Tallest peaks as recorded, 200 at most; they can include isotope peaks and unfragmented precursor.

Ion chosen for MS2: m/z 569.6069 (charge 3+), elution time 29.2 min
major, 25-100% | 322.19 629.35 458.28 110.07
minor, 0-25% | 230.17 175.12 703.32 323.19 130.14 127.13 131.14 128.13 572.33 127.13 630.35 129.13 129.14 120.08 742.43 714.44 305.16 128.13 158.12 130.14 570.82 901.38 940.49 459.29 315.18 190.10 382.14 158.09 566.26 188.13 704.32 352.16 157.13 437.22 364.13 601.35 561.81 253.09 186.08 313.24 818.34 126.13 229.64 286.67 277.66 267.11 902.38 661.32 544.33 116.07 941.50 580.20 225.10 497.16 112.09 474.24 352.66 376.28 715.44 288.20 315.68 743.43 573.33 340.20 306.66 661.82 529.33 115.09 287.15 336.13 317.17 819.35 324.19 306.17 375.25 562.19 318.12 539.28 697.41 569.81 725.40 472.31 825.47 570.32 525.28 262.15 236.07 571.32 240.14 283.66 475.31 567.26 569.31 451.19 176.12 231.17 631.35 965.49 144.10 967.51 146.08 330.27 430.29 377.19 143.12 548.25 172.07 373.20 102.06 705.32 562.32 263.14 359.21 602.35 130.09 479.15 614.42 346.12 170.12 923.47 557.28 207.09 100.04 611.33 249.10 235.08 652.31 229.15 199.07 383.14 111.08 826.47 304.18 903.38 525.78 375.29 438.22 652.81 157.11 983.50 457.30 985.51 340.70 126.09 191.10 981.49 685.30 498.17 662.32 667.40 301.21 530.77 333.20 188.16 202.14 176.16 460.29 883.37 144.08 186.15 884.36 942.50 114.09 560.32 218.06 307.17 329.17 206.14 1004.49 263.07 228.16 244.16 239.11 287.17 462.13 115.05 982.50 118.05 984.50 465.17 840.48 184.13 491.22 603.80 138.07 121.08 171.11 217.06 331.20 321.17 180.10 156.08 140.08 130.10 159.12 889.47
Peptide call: (+229.16)-K(+100.02)NGLM(+15.99)DHEDFR (fairly confident, 90%)
PTMs: a TMT 6/10/11-plex tag on the N-terminus, succinylation on K1 and oxidation on M5
Calculated mass: 1705.7933 Da
Intensity explained: 77%
Bonds covered: 10 of 10
From protein: Alpha-actinin-2 (Actn2, Q9JI91)
Taxon: Mus musculus
Residues the ladder does not order: none
Identified fragments:
y1	175.12
y2	322.19
y3	437.22
y4	566.26
y5	703.32
y5++	352.16
y6	818.34
b1	458.28
b1++	229.64
b2	572.33
b2++	286.67
b3	629.35
b3++	315.18
b4	742.43
b5	889.47
b6	1004.49
y1-H2O	157.11
y1-NH3	158.09
y2-H2O	304.18
y2-NH3	305.16
y4-H2O	548.25
y5-H2O	685.30
y7-CH4SO	901.38
b2-H2O++	277.66
b3-H2O	611.33
b3-NH3++	306.66
b4-NH3	725.40
b5-CH4SO	825.47
b6-CH4SO	940.49
a1	430.29
a2	544.33
a3	601.35
a4	714.44
GL-CO internal	143.12
NG-CO internal	144.08
GL internal	171.11
NG internal	172.07
DH-CO internal	225.10
HE-CO internal	239.11
HE-H2O internal	249.10
DH internal	253.09
M(+15.99)D internal	263.07
HE internal	267.11
DHE-H2O internal	364.13
DHE internal	382.14
DHED internal	497.16
imm E	102.06
imm H	110.07
imm R-NH3	112.09
imm F	120.08
intact tag	230.17
reporter	126.13
reporter	127.13
reporter	127.13
reporter	128.13
reporter	128.13
reporter	129.13
reporter	129.14
reporter	130.14
reporter	130.14
reporter	131.14
imm H 13C	111.08
imm F 13C	121.08
y1 13C	176.12
intact tag 13C	231.17
b2++ 13C	287.17
y2-NH3 13C	306.17
b3-NH3++ 13C	307.17
b3++ 13C	315.68
y2 13C	323.19
y2 13C2	324.19
y5++ 13C	352.66
DHE internal 13C	383.14
y3 13C	438.22
b1 13C	459.29
b1 13C2	460.29
DHED internal 13C	498.17
y4 13C	567.26
b2 13C	573.33
a3 13C	602.35
b3 13C	630.35
b3 13C2	631.35
y5 13C	704.32
y5 13C2	705.32
a4 13C	715.44
b4 13C	743.43
y6 13C	819.35
b5-CH4SO 13C	826.47
y7-CH4SO 13C	902.38
y7-CH4SO 13C2	903.38
b6-CH4SO 13C	941.50
b6-CH4SO 13C2	942.50

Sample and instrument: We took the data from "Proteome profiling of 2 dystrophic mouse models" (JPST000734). Sampled organism(s): Mus musculus. Experimental condition: strain: C57BL/6 background; material: tibialis anterior muscle; health: mixed: healthy and Duchenne muscular dystrophy models; time: 16 weeks of age; multiplexed genotypes: wild type, mdx, mdx52 (3 mice each); fraction: IEF fraction 33. The digest was prepared with trypsin. Note that the data were acquired on Q Exactive with HCD fragmentation.